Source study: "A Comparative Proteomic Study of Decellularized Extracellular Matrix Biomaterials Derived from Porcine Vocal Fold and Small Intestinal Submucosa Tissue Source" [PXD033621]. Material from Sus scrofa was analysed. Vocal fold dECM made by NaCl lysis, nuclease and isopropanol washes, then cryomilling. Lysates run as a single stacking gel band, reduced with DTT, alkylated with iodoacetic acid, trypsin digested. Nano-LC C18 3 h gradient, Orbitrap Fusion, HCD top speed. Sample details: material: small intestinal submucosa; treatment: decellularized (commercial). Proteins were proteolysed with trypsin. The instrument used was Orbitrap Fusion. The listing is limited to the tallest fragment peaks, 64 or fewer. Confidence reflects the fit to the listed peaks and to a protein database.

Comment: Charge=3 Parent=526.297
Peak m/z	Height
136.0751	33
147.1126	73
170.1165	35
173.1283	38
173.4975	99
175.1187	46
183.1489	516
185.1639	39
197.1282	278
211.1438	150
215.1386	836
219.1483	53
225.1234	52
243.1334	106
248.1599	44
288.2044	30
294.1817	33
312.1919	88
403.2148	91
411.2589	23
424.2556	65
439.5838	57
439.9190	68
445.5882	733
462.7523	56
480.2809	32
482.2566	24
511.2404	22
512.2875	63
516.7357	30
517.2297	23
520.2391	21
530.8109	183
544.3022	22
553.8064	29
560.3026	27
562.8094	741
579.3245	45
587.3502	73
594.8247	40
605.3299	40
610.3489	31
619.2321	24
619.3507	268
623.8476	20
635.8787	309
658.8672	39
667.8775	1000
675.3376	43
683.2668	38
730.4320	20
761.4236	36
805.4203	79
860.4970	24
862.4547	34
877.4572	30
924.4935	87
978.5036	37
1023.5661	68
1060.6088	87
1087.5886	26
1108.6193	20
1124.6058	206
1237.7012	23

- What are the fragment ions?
  y(1)+ 147.1126 | y(2)+ 248.1599 | y(5)+ 605.3299 | y(6)+ 761.4236 | y(7)+ 924.4935 | y(7)++ 462.7523 | y(8)+ 1023.5661 | y(8)++ 512.2875 | y(9)+ 1124.6058 | y(9)++ 562.8094 | y(10)+ 1237.7012 | y(10)++ 619.3507 | y(11)++ 667.8775 | y(11)+++ 445.5882 | b(2)+ 243.1334 | y(7)-CH4SO+ 860.4970 | y(9)-CH4SO+ 1060.6088 | y(9)-CH4SO++ 530.8109 | y(9)-H2O++ 553.8064 | y(10)-CH4SO++ 587.3502 | y(10)-H2O++ 610.3489 | y(11)-CH4SO++ 635.8787 | y(11)-H2O++ 658.8672 | b(2)-H2O+ 225.1234 | a(2)+ 215.1386 | a(3)+ 312.1919 | internal IP-CO 183.1489 | internal IP 211.1438 | internal PITV 411.2589 | Y immonium 136.0751

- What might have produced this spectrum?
  EIPITVYRPM[+15.9949]ITK
Probability correct: 99%
Lower-ranked matches: none found